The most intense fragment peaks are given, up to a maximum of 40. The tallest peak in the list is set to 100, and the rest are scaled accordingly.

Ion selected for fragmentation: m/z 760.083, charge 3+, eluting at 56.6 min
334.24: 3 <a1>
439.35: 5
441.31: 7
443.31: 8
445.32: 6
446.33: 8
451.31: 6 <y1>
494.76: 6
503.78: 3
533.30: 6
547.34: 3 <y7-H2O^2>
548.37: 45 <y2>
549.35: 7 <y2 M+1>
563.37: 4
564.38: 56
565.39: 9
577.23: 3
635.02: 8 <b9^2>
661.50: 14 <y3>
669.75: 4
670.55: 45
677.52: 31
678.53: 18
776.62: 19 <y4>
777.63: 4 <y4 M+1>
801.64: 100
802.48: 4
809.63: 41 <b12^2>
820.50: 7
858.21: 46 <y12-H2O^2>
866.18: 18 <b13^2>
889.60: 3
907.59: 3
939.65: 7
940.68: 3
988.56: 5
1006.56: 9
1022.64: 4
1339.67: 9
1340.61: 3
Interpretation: [+304.2054]-GALAERQHTSM[+15.9949]DLPK[+304.2054]
Posterior probability: 90%
Close rivals: none close
Chemical formula: C83[13C]14H164N28[15N]2O30S | Share of listed intensity explained: 36% | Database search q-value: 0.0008 | Protein match: RNA-binding protein 10 (Rbm10, P70501) | Position in protein: 623-637 | Measured neutral mass: 2277.227 Da | Stretches of unproven order: G1-T9, S10-M11

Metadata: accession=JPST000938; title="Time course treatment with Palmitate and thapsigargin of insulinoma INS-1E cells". The sample was obtained from Rattus rattus. Digestion was done with trypsin. How were the spectra acquired? On LTQ Orbitrap Velos, using CID. MS2 resolution: low (0.5 m/z tolerance).